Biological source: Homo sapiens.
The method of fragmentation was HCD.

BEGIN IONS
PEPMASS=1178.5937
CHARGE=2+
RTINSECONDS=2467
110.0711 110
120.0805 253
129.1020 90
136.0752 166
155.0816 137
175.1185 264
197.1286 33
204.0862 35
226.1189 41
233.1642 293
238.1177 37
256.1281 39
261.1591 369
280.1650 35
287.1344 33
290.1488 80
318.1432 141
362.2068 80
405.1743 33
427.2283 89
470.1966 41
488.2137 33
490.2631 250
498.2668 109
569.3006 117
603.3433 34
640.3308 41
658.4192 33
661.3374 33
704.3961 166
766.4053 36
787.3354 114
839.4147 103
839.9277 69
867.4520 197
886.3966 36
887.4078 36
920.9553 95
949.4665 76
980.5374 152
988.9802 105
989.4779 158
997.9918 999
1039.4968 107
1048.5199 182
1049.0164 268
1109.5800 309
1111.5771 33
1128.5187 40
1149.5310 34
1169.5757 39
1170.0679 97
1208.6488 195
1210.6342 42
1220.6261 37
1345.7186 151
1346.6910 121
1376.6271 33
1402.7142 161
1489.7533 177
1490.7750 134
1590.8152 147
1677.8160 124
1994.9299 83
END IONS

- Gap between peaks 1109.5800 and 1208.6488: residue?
  Observed difference: 99.0688. Matching residue: valine (V). Residue mass: 99.0684.

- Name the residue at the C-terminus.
  Arginine, written R.

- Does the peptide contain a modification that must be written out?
  No.

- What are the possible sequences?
  FLTPGYSTSGHVELYTISVER
Estimated confidence: almost certain, 99%

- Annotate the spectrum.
  110.0711  H immonium
120.0805  F immonium
136.0752  Y immonium
155.0816  PG internal
175.1185  y1
233.1642  a2
238.1177  TPG-H2O internal
256.1281  TPG internal
261.1591  b2
287.1344  y2-NH3
318.1432  PGY internal
362.2068  b3
405.1743  PGYS internal
490.2631  y4
498.2668  b5-H2O
603.3433  y5
661.3374  b6-H2O
704.3961  y6
839.4147  y15(2+)
867.4520  y7
920.9553  y16(2+)
949.4665  y17(2+)
980.5374  y8
988.9802  y18-H2O(2+)
989.4779  y18-NH3(2+)
997.9918  y18(2+)
1039.4968  y19-H2O(2+)
1048.5199  y19(2+)
1049.0164  y19(2+) isotope
1109.5800  y9
1169.5757  precursor-H2O(2+)
1170.0679  precursor-NH3(2+)
1208.6488  y10
1345.7186  y11
1376.6271  b13
1402.7142  y12
1489.7533  b14
1590.8152  y14
1677.8160  y15

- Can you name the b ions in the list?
  b2, b3, b13 and b14.

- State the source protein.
  Protein strawberry notch homolog 1 (SBNO1, A3KN83), residues 1164 to 1184.

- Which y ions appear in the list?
  y1, y4, y5, y6, y7, y8, y9, y10, y11, y12, y14, y15, y16, y17, y18 and y19.

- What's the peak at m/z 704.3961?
  At m/z 704.3961: y6, corresponding to the last 6 residues (TISVER), charge 1+.